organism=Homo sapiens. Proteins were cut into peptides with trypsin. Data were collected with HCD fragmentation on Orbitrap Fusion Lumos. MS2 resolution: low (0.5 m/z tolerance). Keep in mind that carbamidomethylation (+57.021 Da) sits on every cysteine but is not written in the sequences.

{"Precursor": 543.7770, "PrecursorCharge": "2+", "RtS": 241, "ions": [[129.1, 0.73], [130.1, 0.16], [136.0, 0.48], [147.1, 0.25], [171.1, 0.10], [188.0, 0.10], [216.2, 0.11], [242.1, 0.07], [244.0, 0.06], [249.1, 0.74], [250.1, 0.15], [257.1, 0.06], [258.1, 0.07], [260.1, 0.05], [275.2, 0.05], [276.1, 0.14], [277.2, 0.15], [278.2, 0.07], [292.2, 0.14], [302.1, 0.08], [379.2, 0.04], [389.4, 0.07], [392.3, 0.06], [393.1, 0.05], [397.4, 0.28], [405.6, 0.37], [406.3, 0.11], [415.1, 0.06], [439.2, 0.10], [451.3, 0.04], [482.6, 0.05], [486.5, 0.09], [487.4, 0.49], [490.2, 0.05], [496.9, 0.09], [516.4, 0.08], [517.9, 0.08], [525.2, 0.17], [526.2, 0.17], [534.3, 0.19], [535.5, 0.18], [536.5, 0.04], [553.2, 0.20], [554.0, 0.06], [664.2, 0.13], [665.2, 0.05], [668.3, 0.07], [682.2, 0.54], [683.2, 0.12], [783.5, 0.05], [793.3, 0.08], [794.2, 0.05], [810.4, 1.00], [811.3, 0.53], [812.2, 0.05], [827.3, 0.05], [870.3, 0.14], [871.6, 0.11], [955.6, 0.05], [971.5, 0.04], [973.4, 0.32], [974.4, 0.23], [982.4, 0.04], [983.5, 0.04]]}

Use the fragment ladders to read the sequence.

The precursor m/z of 543.7770 at charge 2+ translates to a neutral mass of 1085.539 Da.

y-ion ladder, read starting at the C-terminus, from H2O plus a proton (19.018):
y1 147.1: +128.1 = K/Q
y2 276.1: +129.0 = E
y3 439.2: +163.1 = Y
y4 553.2: +114.0 = N
y5 682.2: +129.0 = E
y6 810.4: +128.2 = K/Q
y7 973.4: +163.0 = Y
Subtracting the last y ion from MH+: 113.1 = L/I

The b ladder begins at 1.007 (a proton) and is read from the N-terminus:
b2 277.2: +276.2 = a mass that would fit E + F, or E + M(+15.99), or L/I + Y
b4 534.3: +257.1 = a mass that would fit A + W, or C(+57.02) + P, or E + K/Q, or R + T

Match = LYKENYEK, mass (calc.) = 1085.539 Da. These steps cannot tell L from I or K from Q.

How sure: secure
Peak labels: 129.1 -> y1-H2O; 136.0 -> immonium Y; 147.1 -> y1; 249.1 -> a2; 258.1 -> y2-H2O; 260.1 -> b2-NH3; 276.1 -> y2; 277.2 -> b2; 405.6 -> y6^2; 439.2 -> y3; 487.4 -> y7^2; 534.3 -> b4; 553.2 -> y4; 554.0 -> y4 13C; 664.2 -> y5-H2O; 682.2 -> y5; 683.2 -> y5 13C; 810.4 -> y6; 955.6 -> y7-H2O; 973.4 -> y7; 974.4 -> y7 13C